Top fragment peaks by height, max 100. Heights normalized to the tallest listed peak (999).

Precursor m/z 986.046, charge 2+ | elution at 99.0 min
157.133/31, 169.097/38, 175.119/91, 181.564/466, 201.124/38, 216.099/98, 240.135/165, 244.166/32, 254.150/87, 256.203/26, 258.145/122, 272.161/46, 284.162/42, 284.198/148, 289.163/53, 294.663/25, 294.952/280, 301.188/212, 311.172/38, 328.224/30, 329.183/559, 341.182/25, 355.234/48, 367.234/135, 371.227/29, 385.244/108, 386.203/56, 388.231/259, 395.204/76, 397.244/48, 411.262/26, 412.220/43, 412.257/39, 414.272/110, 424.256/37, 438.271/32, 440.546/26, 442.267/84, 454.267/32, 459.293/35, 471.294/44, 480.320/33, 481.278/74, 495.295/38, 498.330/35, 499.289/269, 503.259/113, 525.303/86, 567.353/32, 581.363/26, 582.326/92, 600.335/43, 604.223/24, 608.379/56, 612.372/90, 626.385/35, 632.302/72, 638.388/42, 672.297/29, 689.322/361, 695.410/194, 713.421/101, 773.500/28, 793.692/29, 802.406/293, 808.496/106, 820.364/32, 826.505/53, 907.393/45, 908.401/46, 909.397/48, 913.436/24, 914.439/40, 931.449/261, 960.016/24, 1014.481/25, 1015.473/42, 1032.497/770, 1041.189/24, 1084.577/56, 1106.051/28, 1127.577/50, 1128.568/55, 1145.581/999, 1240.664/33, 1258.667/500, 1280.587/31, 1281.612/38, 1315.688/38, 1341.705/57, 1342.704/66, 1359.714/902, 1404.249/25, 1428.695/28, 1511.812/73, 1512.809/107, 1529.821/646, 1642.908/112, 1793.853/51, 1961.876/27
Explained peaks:
ion	m/z
y1 +R	175.12
y2 +N	289.16
y3 +V	388.23
y4 +D	503.26
y5 +E	632.30
y6 +G	689.32
y7 +L	802.41
y8 +E	931.45
y9 +T	1032.50
y10 +L	1145.58
y11 +I	1258.67
y12 +T	1359.71
y13 +K[Acetyl]	1529.82
y14 +I	1642.91
b2 +IS	201.12
b3 +G	258.15
b4 +A	329.18
b5 +I	442.27
b6 +K[Acetyl]	612.37
b7 +T	713.42
b8 +I	826.51
y6-NH3	672.30
y8-H2O	913.44
y9-H2O	1014.48
y9-NH3	1015.47
y10-H2O	1127.58
y11-H2O	1240.66
y12-H2O	1341.71
y13-H2O	1511.81
b3-H2O	240.14
b4-H2O	311.17
b5-H2O	424.26
b7-H2O	695.41
b8-H2O	808.50
a4	301.19
a5	414.27
internal SGA	216.10
internal K[Acetyl]T-CO	244.17
internal K[Acetyl]T-H2O	254.15
internal IK[Acetyl]-CO	256.20
internal K[Acetyl]T	272.16
internal IK[Acetyl]	284.20
internal TIL	328.22
internal AIK[Acetyl]	355.23
internal IK[Acetyl]T-H2O	367.23
internal IK[Acetyl]T	385.24
internal GAIK[Acetyl]	412.26
internal IK[Acetyl]TI	498.33
y12-H2O M+1	1342.70
y13-H2O M+1	1512.81
Assignment: ISGAIK[Acetyl]TILTELGEDVNR (prob. 99%)
Molecular formula: C85H147N23O30 | Calculated mass: 1970.0684 Da | Explained intensity: 75% | Source protein: GTP cyclohydrolase 1 (FOL2, P51601) | Position in protein: 61-78 | Organism: Saccharomyces cerevisiae | Observed mass: 1970.077 Da | Order not fixed by the main ion series: I1-S2

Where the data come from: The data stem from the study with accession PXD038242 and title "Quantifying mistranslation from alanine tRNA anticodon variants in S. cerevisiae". The sample derives from Saccharomyces cerevisiae. Sample details: material: cells; medium: medium lacking leucine and uracil. Digest: trypsin. The spectra come from Orbitrap Eclipse, and fragmentation was by HCD.